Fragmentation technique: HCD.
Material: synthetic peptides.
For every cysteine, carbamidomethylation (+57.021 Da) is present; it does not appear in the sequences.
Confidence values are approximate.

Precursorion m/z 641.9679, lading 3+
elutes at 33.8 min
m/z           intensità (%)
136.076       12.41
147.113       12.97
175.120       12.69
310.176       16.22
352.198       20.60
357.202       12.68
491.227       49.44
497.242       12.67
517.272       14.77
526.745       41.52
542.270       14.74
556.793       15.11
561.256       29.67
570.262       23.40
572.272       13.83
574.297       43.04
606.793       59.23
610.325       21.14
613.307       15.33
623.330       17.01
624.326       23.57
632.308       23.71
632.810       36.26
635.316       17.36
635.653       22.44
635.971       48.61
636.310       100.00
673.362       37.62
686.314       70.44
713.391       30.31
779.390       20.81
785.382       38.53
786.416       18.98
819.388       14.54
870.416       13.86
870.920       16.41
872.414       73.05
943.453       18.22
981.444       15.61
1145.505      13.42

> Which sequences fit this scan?
VLNHSPMSDASVNFDYK (0.99)

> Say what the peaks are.
147.113 (y1); 310.176 (y2); 572.272 (y4); 686.314 (y5); 785.382 (y6); 872.414 (y7); 943.453 (y8); 1145.505 (y10); 779.390 (b7); 981.444 (b9); 491.227 (b9++); 526.745 (b10++); 570.262 (b11++); 561.256 (b11-H2O++); 136.076 (imm. Y)

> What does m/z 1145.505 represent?
Peak m/z 1145.505 -> y10: the last 10 residues (SDASVNFDYK), charge 1+.

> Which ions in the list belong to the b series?
b7, b9, b10 and b11.